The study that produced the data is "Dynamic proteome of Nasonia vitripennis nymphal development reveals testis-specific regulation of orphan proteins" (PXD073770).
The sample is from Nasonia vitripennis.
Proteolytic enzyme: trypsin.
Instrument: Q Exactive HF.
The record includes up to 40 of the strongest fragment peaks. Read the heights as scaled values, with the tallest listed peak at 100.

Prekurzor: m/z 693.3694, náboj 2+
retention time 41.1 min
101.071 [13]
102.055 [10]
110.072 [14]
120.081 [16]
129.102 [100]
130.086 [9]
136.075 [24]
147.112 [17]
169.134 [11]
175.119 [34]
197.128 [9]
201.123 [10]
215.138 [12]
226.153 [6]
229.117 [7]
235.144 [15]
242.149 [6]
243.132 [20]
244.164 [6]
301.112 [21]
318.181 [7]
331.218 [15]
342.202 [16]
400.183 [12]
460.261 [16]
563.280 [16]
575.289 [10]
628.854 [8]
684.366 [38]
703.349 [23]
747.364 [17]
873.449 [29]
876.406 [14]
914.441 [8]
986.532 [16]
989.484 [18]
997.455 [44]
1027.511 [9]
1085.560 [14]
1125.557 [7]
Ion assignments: [(101.071, "immonium Q"), (102.055, "a_1"), (175.119, "y_1"), (215.138, "a_2"), (243.132, "b_2"), (331.218, "y_2"), (342.202, "b_3"), (460.261, "y_3"), (575.289, "y_4"), (628.854, "y_10++"), (684.366, "p-H2O++"), (914.441, "y_7-NH3"), (1027.511, "y_8-NH3")]
Putative peptide: ELVLQVEDERR - high, 90%
Modifications: none; Matched intensity: 30%; Bond coverage: 7 of 10; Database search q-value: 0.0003; Observed mass: 1384.724 Da; Order not fixed by the main ion series: L4-E7
Probably co-isolated: DGQVIGIGAGQQSR, 2+, precursor 693.36. Ions: b_3 301.112, b_4 400.183, y_7 703.349, y_9 873.449, y_10 986.532